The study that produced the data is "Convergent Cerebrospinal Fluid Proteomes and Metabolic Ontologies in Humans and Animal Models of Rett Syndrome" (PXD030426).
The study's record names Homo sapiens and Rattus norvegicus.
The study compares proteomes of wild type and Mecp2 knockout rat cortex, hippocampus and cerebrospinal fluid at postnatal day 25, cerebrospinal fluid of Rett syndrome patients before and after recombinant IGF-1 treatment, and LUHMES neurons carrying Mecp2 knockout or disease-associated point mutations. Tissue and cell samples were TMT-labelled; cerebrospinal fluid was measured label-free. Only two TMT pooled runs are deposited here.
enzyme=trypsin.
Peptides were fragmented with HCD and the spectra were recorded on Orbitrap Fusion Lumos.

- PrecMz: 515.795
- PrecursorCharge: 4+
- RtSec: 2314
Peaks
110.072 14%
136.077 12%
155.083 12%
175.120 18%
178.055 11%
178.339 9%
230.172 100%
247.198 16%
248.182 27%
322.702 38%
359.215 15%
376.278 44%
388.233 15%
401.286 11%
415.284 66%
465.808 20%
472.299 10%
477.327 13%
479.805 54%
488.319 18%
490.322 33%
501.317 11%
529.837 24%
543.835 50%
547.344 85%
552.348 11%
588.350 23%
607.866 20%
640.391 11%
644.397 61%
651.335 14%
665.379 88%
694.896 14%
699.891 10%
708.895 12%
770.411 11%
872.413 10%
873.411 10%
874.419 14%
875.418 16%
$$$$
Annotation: y1 +K(tmt) = 376.28 | y2 +N = 490.32 | y3 +G = 547.34 | y4 +P = 644.40 | y4(2+) = 322.70 | b1 +(tmt)-E = 359.22 | b2 +L = 472.30 | b3(2+) +K(tmt) = 415.28 | b4(2+) +E = 479.81 | b5(2+) +Q = 543.84 | b6(2+) +Q = 607.87 | b7(2+) +D = 665.38 | b8(2+) +S = 708.90 | b8-H2O(2+) = 699.89 | int. PG = 155.08 | tag ion = 230.17
Ranking:
#1 (tmt)-ELK(tmt)EQQDSPGNK(tmt) - 99%
Modifications: a TMT 6/10/11-plex tag on the N-terminus, a TMT 6/10/11-plex tag on K3 and a TMT 6/10/11-plex tag on K12; Explained intensity: 66%; Cleavages seen: 11 of 11; Order not fixed by the main ion series: none